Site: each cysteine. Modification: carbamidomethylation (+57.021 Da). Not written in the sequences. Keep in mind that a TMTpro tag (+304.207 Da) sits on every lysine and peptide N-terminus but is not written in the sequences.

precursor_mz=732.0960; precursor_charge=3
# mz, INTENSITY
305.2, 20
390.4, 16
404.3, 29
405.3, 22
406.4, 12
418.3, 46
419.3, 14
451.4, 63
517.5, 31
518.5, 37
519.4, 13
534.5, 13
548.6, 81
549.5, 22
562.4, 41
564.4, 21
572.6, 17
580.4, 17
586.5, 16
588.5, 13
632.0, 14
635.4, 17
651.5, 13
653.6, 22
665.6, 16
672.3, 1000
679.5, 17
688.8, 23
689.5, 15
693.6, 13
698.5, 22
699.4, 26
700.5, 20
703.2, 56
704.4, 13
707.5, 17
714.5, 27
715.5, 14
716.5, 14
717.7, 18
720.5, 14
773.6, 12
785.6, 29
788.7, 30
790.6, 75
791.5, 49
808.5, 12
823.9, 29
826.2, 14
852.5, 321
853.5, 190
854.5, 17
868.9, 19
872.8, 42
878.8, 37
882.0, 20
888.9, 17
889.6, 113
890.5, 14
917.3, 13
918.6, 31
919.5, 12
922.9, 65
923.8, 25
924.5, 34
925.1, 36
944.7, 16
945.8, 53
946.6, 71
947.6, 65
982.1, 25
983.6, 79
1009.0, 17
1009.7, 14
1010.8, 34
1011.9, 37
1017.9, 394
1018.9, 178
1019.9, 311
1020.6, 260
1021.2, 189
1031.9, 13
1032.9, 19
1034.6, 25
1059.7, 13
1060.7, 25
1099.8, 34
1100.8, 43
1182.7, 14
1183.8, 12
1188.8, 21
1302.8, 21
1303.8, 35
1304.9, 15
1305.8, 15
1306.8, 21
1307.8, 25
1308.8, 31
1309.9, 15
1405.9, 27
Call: IMTSDSRPIVPLEK (99%)
Modifications: only the fixed ones
Formula: C85[13C]14H170N20[15N]4O28S
Error: -1.2 ppm
Explained intensity: 36%
Bonds covered: 6 of 13
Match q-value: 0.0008
Source protein: Nuclear receptor coactivator 7 (NCOA7, Q8NI08)
Position in protein: 340-353
Observed mass: 2193.266 Da
Annotation: 418.3 = b_1, 419.3 = b_1 M+1, 451.4 = y_1, 548.6 = b_7 2+, 562.4 = y_2-H2O, 653.6 = b_9 2+, 672.3 = y_9 2+, 790.6 = y_4, 791.5 = y_4 M+1, 852.5 = b_5, 853.5 = b_5 M+1, 1099.8 = y_7

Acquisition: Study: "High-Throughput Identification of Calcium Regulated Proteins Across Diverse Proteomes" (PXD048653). Sample organism: Homo sapiens. Sample details: strain: HEK293T; material: cell lysate, soluble fraction after heating; treatment: thermal gradient 42-62 °C (PISA); fraction: 2. The protease used was trypsin. The instrument in this experiment was Orbitrap Eclipse; ions were fragmented by CID. Fragment m/z values are accurate only to about 0.5.